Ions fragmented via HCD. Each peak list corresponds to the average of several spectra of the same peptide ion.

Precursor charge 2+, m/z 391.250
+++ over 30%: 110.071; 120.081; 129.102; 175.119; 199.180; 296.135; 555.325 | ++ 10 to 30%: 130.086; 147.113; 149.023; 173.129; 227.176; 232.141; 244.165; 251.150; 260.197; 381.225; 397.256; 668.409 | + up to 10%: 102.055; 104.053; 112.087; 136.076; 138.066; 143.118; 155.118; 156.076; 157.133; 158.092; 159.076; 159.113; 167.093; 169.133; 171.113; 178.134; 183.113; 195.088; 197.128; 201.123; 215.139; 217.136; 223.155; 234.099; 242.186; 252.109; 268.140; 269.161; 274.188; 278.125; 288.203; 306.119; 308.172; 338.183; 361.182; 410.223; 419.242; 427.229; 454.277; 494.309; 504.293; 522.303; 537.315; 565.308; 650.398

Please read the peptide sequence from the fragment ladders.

In neutral form, the 2+ precursor at m/z 391.250 has a mass of 780.485 Da.

The y series is read from the C-terminus and starts from water plus a proton (19.018):
y1 147.113: +128.095 = K
y2 260.197: +113.084 = L/I
y3 397.256: +137.059 = H
y4 454.277: +57.021 = G
y5 555.325: +101.048 = T
y6 668.409: +113.084 = L/I
The whole peptide (MH+) lies 113.08 above the last y ion, matching L/I

b series, read from the N-terminus, beginning at a proton (1.007):
b2 227.176: +226.169 = perhaps L/I + L/I
b ion 522.303: +295.127 = residues not identified by this step
Delta mass, final b ion to full peptide (MH+ minus water): 241.18 = a gap that could be K + L/I

So the match is LITGHLK, and its mass works out to 780.486 Da. The masses do not tell L from I, so that choice is not read from the ladders.

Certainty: 0.99
Assigned peaks: Imm-H = 110.071 | y1-H2O+ = 129.102 | y1-NH3+ = 130.086 | y1+ = 147.113 | int(TG) = 159.076 | int(GH-CO) = 167.093 | int(GH) = 195.088 | int(IT-H2O) = 197.128 | a2+ = 199.180 | int(IT) = 215.139 | int(HL-CO) = 223.155 | b2+ = 227.176 | y2-H2O+ = 242.186 | int(HL) = 251.150 | y2+ = 260.197 | y5-H2O++ = 269.161 | int(TGH-H2O) = 278.125 | int(TGH) = 296.135 | int(GHL) = 308.172 | y3+ = 397.256 | y4+ = 454.277 | a5+ = 494.309 | b5-H2O+ = 504.293 | b5+ = 522.303 | y5-H2O+ = 537.315 | y5+ = 555.325 | y6-H2O+ = 650.398 | y6+ = 668.409